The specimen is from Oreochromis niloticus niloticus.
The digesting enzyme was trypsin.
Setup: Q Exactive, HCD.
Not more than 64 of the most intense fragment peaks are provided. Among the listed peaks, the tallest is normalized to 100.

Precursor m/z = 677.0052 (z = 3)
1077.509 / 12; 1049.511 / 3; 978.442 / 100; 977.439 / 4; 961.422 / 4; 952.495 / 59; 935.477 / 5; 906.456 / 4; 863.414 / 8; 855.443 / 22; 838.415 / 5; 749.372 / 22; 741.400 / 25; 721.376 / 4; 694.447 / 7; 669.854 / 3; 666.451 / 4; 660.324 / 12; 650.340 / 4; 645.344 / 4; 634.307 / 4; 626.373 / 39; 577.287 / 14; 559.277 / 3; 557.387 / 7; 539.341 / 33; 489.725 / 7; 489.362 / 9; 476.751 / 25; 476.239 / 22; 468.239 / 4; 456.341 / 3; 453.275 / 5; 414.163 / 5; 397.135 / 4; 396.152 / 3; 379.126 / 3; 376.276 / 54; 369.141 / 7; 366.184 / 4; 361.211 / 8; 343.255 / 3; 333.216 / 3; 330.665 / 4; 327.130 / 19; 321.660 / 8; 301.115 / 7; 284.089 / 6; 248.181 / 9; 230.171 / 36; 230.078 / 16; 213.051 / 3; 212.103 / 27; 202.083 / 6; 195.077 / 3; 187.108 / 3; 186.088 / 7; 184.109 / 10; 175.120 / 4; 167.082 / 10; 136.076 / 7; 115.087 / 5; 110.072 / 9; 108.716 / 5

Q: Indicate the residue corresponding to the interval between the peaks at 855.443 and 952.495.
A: Gap of 97.052 observed, consistent with residue mass 97.053 for proline (P).

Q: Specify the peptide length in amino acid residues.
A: Length: 14 residues.

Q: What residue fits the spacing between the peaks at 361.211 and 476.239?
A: Gap 115.028: aspartate (D), residue mass 115.027.

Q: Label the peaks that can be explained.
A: y1 (376.276), y2 (539.341), y3 (626.373), y4 (741.400), y5 (855.443), y6 (952.495), y6^2+ (476.751), b1 (361.211), b2 (476.239), b3 (577.287), b5 (749.372), b6 (863.414), b7 (978.442), b8 (1077.509), y5-17 (838.415), y6-17 (935.477), y6-17^2+ (468.239), b3-18 (559.277), b4-18 (660.324), b7-17 (961.422), a1 (333.216), a5 (721.376), a8 (1049.511), int PN-28 (184.109), int AN (186.088), int ND-28 (202.083), int PN (212.103), int ND (230.078), int AND (301.115), int PND (327.130), int PNDS (414.163), immonium Y (136.076), intact tag (230.171)

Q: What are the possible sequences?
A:
* (tmt)-MDTTANDVPNDSYK(tmt)	confident

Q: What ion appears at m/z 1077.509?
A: At m/z 1077.509 the ion is b8, which denotes the first 8 residues (MDTTANDV), charge 1+.

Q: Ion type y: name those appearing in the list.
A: y1, y2, y3, y4, y5 and y6.

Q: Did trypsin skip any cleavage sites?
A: Zero missed sites.

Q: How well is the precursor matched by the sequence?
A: Calculation gives m/z 677.0031, hence an error of +3.1 ppm.